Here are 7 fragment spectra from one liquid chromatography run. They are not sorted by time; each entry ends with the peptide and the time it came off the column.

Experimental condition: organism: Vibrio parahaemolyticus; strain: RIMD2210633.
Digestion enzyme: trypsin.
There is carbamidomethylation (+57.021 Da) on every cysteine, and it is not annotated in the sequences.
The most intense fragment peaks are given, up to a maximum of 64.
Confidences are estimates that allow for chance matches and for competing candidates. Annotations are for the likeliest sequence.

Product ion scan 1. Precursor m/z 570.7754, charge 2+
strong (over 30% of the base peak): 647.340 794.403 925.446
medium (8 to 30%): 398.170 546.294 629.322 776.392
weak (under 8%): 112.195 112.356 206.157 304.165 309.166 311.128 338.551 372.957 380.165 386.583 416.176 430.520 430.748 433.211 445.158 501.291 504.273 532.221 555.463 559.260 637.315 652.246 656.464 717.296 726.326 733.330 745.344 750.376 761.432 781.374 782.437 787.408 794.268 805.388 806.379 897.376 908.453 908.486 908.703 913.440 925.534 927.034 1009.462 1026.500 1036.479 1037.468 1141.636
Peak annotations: y2+ +ER at 304.165, y3+ +E at 433.211, y4+ +L at 546.294, y5+ +T at 647.340, y6+ +F at 794.403, y7+ +M at 925.446, y8+ +T at 1026.500, y3-NH3+ at 416.176, y5-H2O+ at 629.322, y6-H2O+ at 776.392, y8-NH3+ at 1009.462, internal TMF at 380.165
Best match: NTMFTLEER, 99%
tR = 13.6 min

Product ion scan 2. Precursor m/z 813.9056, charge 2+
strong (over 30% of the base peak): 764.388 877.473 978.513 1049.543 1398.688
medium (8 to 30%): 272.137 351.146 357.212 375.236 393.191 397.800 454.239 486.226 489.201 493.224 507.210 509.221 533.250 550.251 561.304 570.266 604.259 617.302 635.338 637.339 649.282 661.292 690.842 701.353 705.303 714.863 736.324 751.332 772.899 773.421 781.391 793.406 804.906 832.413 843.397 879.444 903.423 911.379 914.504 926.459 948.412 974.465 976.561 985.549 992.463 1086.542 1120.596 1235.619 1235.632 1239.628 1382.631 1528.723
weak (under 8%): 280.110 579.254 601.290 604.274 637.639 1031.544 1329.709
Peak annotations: y5+ at 635.338, y6+ +E at 764.388, y7+ +L at 877.473, y8+ +T at 978.513, y9+ +A at 1049.543, y10+ +A at 1120.596, y11+ +D at 1235.619, y12+ +Y at 1398.688, b4+ at 507.210, b6+ +AA at 649.282, b9+ +TLE at 992.463, y3-H2O+ at 357.212, y9-H2O+ at 1031.544, y12-H2O++ at 690.842, b4-H2O+ at 489.201, precursor-H2O++ at 804.906
Best match: VEYDAATLEM(+15.99)LEVK, 99%
tR = 15.9 min

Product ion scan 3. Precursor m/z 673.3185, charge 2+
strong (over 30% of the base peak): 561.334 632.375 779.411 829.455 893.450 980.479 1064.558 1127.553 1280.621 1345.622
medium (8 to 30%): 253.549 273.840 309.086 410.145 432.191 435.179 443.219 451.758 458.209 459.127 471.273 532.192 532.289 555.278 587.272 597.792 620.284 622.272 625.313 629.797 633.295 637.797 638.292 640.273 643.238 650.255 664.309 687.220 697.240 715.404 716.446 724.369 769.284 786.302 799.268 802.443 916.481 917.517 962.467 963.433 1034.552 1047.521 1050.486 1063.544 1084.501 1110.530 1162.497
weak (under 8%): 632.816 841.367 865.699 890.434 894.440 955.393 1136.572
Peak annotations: y5+ at 561.334, y6+ +A at 632.375, y7+ +M(+15.99) at 779.411, y8+ +N at 893.450, y9+ +S at 980.479, y10+ +F at 1127.553, y11++ +M(+15.99) at 637.797, y8-CH4SO+ at 829.455, y9-CH4SO+ at 916.481, y9-H2O+ at 962.467, y10-NH3+ at 1110.530, y10-H2O++ at 555.278, b6-NH3+ at 697.240, precursor-H2O++ at 664.309, precursor+ at 1345.622
Best match: AM(+15.99)FSNM(+15.99)ASSLVR, 99%
tR = 11.5 min

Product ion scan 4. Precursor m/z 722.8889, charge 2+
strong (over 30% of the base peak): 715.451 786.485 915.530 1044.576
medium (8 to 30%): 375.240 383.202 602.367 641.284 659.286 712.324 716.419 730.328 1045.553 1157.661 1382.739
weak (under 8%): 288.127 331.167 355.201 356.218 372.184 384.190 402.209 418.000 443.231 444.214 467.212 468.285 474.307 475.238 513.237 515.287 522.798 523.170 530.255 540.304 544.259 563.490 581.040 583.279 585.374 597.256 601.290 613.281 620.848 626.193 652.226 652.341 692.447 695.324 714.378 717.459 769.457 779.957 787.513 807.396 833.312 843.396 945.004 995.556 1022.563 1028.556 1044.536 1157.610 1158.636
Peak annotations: y3+ +VTR at 375.240, y4+ +V at 474.307, y5+ +Q at 602.367, y6+ +L at 715.451, y7+ +A at 786.485, y8+ +E at 915.530, y9+ +E at 1044.576, y9++ at 522.798, y10+ +L at 1157.661, b5+ at 530.255, b6+ +E at 659.286, b7+ +A at 730.328, b8+ +L at 843.396, y7-NH3+ at 769.457, y11-H2O++ at 620.848, b4-H2O+ at 383.202, b6-H2O+ at 641.284, b7-H2O+ at 712.324, precursor-NH3++ at 714.378
Best match: EGTLEEALQVVTR, 99%
tR = 17.9 min

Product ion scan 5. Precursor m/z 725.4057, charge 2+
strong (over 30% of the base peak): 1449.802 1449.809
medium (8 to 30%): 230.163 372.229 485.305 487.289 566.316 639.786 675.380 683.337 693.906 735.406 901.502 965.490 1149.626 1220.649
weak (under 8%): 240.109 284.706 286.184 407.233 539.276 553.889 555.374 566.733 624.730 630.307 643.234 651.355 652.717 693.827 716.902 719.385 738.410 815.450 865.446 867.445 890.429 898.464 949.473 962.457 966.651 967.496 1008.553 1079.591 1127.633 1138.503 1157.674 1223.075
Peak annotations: y3+ +M(+15.99)LK at 407.233, y6+ +QSI at 735.406, y8+ +TE at 965.490, y10+ +AI at 1149.626, y11+ +A at 1220.649, b4+ at 372.229, b5+ +I at 485.305, y8-CH4SO+ at 901.502, y10-H2O++ at 566.316, precursor-NH3++ at 716.902, precursor+ at 1449.802
Best match: TKAAITEQSIM(+15.99)LK, 99%
tR = 11.1 min

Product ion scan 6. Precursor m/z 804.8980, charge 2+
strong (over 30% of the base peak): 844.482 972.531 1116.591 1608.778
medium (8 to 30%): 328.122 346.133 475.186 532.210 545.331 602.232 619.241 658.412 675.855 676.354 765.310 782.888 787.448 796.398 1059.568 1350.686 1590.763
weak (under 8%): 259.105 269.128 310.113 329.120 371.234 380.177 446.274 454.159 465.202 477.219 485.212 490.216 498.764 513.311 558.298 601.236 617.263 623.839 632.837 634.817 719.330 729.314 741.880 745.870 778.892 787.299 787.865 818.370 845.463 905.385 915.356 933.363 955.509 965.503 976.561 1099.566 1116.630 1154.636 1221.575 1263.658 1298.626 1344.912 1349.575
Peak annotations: y5+ at 545.331, y6+ +I at 658.412, y7+ +E at 787.448, y8+ +G at 844.482, y9+ +Q at 972.531, y10+ +S at 1059.568, y11+ +G at 1116.591, y12+ +F at 1263.658, y13+ +S at 1350.686, y13++ at 675.855, b7+ at 765.310, b13+ at 1349.575, y9-NH3+ at 955.509, y11-NH3+ at 1099.566, b4-H2O+ at 475.186, b5-H2O+ at 532.210, b6-H2O+ at 619.241, b9-H2O+ at 933.363, precursor+ at 1608.778
Best match: EESFGSQGEIVDALK, 99%
tR = 15.2 min

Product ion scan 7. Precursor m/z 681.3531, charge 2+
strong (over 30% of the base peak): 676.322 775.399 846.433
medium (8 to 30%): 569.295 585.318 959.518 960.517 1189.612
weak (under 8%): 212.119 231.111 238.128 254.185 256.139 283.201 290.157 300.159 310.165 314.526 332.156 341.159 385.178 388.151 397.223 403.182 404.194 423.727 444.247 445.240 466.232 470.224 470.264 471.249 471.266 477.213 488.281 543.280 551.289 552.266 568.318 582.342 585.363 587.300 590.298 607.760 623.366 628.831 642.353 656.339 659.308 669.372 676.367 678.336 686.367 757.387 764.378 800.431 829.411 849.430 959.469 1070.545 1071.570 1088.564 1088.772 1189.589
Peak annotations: y6+ at 676.322, y7+ +V at 775.399, y8+ +A at 846.433, y8++ at 423.727, y9+ +L at 959.518, y10+ +E at 1088.564, y11+ +T at 1189.612, b4+ at 403.182, b6+ +LA at 587.300, b7+ +V at 686.367, y3-NH3+ at 388.151, y6-NH3+ at 659.308, y7-H2O+ at 757.387, y8-NH3+ at 829.411, y9-H2O++ at 471.249, y10-H2O+ at 1070.545, b4-H2O+ at 385.178, b6-H2O+ at 569.295, y9+ isotope at 960.517
Best match: ATTELAVSLADDR, 99%
tR = 13.6 min